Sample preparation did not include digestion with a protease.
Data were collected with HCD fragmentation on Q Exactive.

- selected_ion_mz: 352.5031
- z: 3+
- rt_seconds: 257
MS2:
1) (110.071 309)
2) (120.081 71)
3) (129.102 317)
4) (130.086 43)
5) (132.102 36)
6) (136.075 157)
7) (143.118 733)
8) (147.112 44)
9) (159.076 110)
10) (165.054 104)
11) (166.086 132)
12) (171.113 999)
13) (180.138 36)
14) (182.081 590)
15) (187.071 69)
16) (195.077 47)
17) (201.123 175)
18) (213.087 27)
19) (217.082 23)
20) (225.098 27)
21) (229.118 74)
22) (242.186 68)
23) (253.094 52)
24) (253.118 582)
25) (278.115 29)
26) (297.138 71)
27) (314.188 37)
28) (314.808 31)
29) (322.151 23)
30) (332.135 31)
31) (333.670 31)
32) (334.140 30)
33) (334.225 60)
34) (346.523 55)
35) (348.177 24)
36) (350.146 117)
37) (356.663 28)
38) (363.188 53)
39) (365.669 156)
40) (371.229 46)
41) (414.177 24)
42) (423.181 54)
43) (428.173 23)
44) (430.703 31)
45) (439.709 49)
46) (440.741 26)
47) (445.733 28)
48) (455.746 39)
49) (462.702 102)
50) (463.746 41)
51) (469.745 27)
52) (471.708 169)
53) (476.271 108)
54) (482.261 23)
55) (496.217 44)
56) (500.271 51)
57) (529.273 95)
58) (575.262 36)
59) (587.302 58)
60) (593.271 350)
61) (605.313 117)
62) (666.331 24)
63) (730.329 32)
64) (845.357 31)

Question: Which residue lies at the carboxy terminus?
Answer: M, that is, methionine.

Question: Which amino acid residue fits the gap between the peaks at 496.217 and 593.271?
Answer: Spacing 97.054 -> proline (P), residue mass 97.053.

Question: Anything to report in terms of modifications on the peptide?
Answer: Yep: oxidation on M9.

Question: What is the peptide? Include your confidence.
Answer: LPDHPSRSM(ox)
Chance of being right: 0.99

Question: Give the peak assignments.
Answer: 496.217 is y4, 593.271 is y5 +P, 297.138 is y5 2+, 730.329 is y6 +H, 365.669 is y6 2+, 845.357 is y7 +D, 423.181 is y7 2+, 471.708 is y8 2+ +P, 314.808 is y8 3+, 529.273 is y5-CH4SO, 575.262 is y5-H2O, 666.331 is y6-CH4SO, 333.670 is y6-CH4SO 2+, 356.663 is y6-H2O 2+, 414.177 is y7-H2O 2+, 439.709 is y8-CH4SO 2+, 462.702 is y8-H2O 2+, 110.071 is imm(H)